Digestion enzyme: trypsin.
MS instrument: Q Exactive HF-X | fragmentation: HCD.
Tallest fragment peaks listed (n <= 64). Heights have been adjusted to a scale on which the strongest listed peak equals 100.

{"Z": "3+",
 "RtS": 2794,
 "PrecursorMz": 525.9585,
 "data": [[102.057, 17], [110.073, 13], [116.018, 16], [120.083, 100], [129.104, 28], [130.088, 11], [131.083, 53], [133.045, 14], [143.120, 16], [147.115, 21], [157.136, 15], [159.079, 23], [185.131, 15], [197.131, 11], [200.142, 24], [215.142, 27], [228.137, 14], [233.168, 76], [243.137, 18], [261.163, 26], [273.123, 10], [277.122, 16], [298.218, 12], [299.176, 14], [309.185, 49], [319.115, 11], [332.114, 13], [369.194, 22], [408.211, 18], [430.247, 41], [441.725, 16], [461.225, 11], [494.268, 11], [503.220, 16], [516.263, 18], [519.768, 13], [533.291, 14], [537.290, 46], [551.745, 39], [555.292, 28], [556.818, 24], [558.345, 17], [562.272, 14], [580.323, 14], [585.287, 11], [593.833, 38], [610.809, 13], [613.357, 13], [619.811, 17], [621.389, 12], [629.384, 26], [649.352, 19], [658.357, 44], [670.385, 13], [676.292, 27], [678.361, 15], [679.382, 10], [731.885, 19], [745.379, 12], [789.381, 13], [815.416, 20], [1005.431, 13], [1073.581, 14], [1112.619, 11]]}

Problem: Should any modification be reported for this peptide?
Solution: No, there is none to report.

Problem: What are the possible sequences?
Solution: LFEISEDIAKPASR
Estimated probability: 99%

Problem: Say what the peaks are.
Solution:
102.057 imm(E)
120.083 imm(F)
233.168 a2
261.163 b2
332.114 internal-SED
430.247 y4
537.290 y10^2
558.345 y5
593.833 y11^2
629.384 y6
649.352 y12-H2O^2
658.357 y12^2
731.885 y13^2
1073.581 y10

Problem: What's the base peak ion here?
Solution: The ion imm(F) gives the peak at m/z 120.083; it corresponds to the immonium ion of phenylalanine.

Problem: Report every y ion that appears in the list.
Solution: y4, y5, y6, y10, y11, y12 and y13.